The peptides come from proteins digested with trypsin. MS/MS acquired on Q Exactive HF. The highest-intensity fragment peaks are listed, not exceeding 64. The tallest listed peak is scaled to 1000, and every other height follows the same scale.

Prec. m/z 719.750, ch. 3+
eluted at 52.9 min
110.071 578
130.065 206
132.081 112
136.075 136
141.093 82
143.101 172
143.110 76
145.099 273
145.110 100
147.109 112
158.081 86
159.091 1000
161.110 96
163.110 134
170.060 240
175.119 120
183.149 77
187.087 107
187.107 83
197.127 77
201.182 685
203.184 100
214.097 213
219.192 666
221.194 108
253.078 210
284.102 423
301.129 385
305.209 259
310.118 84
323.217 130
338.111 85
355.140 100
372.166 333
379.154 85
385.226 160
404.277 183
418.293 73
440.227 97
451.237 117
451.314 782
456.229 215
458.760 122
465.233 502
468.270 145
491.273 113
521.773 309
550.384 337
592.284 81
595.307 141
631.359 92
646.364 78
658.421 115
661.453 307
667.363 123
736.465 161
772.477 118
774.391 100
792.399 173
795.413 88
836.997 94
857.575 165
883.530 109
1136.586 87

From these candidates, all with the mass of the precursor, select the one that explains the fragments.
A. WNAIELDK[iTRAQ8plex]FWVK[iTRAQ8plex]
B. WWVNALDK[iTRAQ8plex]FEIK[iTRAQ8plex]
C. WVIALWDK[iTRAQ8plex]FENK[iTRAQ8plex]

A (WNAIELDK[iTRAQ8plex]FWVK[iTRAQ8plex]).

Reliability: high
Marked peaks: 451.314 -> y1 +K[iTRAQ8plex]; 550.384 -> y2 +V; 736.465 -> y3 +W; 883.530 -> y4 +F; 658.421 -> y5 2+ +K[iTRAQ8plex]; 772.477 -> y7 2+ +LD; 836.997 -> y8 2+ +E; 301.129 -> b2 +WN; 372.166 -> b3 +A; 284.102 -> b2-NH3; 355.140 -> b3-NH3; 795.413 -> b10-H2O 2+; 159.091 -> immonium W